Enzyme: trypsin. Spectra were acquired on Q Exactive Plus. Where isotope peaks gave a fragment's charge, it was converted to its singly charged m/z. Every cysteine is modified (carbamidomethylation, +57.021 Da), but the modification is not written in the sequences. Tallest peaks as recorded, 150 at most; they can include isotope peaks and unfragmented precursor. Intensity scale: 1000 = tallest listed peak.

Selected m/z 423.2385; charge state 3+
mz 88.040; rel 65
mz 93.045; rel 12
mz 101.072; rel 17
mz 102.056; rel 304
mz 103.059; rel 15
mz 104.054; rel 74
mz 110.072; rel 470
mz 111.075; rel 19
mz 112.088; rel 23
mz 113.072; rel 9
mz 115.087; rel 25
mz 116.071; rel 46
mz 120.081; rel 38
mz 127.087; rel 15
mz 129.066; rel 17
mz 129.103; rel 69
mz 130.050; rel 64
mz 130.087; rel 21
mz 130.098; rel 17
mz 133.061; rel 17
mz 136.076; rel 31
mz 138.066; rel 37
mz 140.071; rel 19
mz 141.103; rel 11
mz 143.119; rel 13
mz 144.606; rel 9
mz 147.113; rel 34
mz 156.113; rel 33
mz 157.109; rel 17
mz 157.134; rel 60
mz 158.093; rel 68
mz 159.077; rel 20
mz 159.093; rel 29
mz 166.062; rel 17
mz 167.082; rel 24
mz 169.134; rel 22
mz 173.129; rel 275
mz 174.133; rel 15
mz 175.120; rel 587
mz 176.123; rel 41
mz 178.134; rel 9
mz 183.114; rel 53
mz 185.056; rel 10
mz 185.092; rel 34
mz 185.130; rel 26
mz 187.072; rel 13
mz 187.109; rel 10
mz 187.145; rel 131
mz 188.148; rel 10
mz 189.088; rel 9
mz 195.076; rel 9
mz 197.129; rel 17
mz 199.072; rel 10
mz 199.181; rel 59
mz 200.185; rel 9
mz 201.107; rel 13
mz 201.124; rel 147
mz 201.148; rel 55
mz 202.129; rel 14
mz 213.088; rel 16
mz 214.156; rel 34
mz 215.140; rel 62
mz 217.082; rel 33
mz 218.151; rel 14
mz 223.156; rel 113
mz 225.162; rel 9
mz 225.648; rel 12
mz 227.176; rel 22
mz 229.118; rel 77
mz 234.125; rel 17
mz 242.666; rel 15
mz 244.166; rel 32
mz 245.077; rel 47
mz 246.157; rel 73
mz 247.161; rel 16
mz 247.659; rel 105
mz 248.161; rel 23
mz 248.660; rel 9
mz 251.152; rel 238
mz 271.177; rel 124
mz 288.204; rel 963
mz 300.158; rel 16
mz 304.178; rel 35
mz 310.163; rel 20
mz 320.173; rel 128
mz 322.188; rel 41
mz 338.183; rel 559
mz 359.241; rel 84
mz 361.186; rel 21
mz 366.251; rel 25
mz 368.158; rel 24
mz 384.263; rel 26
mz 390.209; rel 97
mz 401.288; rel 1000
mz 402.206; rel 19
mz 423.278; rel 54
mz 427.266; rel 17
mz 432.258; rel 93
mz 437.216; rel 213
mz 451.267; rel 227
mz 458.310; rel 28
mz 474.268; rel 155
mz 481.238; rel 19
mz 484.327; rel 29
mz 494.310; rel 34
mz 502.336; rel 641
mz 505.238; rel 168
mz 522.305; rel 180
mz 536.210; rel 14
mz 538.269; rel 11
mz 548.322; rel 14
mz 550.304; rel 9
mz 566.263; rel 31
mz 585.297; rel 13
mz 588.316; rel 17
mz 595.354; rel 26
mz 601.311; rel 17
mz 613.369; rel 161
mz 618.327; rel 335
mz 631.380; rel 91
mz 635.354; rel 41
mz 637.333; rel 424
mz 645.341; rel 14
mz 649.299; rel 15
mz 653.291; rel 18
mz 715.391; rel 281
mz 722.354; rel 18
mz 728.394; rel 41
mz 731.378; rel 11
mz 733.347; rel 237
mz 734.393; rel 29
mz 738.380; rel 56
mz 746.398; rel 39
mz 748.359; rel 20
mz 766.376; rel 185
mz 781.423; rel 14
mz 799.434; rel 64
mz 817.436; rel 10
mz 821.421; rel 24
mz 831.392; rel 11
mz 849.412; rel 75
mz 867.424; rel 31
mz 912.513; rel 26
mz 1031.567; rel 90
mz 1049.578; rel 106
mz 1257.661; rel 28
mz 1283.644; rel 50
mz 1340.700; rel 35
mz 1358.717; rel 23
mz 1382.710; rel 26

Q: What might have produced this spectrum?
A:
1. SLHLADETLIR 99%

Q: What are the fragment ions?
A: Imm-D (88.04) | Imm-E (102.06) | Imm-E isotope (103.06) | Imm-H (110.07) | Imm-H isotope (111.08) | Imm-R-NH3 (112.09) | y2++ (144.61) | y1-H2O (157.11) | internal LA-CO (157.13) | y1-NH3 (158.09) | internal AD-CO (159.08) | a2 (173.13) | a2 isotope (174.13) | y1 (175.12) | y1 isotope (176.12) | b2-H2O (183.11) | internal LA (185.13) | internal AD (187.07) | internal TL-CO (187.15) | internal TL-CO isotope (188.15) | internal TL-H2O (197.13) | internal LI-CO (199.18) | internal LI-CO isotope (200.19) | b2 (201.12) | y3++ (201.15) | b2 isotope (202.13) | internal TL (215.14) | internal DE-CO (217.08) | internal LH-CO (223.16) | internal LI (227.18) | y4-H2O++ (242.67) | internal DE (245.08) | internal LH (251.15) | y2-NH3 (271.18) | y2 (288.20) | internal LAD (300.16) | b6-H2O++ (310.16) | b3-H2O (320.17) | internal HLA (322.19) | b3 (338.18) | y3-NH3 (384.26) | y3 (401.29) | internal HLAD (437.22) | b4 (451.27) | y4-H2O (484.33) | a5 (494.31) | y4 (502.34) | b5 (522.31) | y5-H2O (613.37) | y5 (631.38) | b6 (637.33) | y6-H2O (728.39) | a7 (738.38) | b7-H2O (748.36) | b7 (766.38) | y7-H2O (799.43) | b8-H2O (849.41) | b8 (867.42) | y8-H2O (912.51) | y9-H2O (1049.58)

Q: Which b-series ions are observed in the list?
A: b2, b3, b4, b5, b6, b7 and b8.

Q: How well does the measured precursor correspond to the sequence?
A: The computed m/z is 423.2383; the error is therefore +0.4 ppm.